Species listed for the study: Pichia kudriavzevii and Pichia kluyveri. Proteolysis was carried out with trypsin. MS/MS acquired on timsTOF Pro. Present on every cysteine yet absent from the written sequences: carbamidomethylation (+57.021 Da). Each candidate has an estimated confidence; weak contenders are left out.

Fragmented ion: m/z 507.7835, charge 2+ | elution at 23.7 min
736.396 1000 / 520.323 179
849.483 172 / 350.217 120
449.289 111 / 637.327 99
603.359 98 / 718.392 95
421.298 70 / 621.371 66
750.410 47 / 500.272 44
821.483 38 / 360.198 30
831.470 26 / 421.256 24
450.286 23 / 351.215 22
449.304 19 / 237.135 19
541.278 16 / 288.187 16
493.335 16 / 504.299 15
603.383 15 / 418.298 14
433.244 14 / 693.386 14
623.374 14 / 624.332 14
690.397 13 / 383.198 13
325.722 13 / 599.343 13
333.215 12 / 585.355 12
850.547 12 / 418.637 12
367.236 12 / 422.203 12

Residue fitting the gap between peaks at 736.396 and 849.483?
gap=113.087; residue=leucine or isoleucine (L/I); residue mass=113.084

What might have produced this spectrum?
VHLVATDIF
Certainty: 99%
Could also be: none

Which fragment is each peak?
237.135 b2
350.217 b3
421.256 internal HLVA
449.289 b4
520.323 b5
603.359 b6-H2O
621.371 b6
718.392 b7-H2O
736.396 b7
821.483 a8
831.470 b8-H2O
849.483 b8

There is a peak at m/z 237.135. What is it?
m/z 237.135 is b2: the first 2 residues (VH), charge 1+.

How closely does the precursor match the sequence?
The theoretical value, m/z 507.7846, yields a relative error of -2.1 ppm.

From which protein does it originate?
Eukaryotic translation initiation factor 5A (DAPK24_032060, A0AAV5R7Q6, Pichia kluyveri), residues 57 to 65.

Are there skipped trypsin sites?
No site was missed.